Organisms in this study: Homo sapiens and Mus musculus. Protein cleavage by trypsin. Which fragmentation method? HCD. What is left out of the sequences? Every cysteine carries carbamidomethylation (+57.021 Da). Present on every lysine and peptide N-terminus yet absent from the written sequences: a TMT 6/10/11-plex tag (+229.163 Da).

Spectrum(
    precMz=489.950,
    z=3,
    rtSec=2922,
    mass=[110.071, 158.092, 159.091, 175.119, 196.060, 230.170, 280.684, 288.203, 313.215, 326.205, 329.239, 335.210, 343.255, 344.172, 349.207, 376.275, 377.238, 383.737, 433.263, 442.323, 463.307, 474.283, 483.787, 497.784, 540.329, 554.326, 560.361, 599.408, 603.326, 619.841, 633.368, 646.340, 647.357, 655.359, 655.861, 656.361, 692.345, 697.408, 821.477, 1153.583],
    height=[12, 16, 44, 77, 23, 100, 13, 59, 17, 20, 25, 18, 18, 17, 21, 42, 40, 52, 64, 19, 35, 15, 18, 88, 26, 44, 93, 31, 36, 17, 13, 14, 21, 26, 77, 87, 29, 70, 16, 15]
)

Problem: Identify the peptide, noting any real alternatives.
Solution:
* YKDELWR	near certain

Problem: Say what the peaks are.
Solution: 230.170 -> whole tag; 497.784 -> b4 2+; 175.119 -> y1; 433.263 -> b3 2+; 159.091 -> immonium W; 554.326 -> b5 2+; 603.326 -> y4; 344.172 -> y2-NH3; 158.092 -> y1-NH3; 474.283 -> y3

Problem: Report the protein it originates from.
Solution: Ribosomal oxygenase 2 (Riox2, Q8CD15, Mus musculus), residues 143 to 149.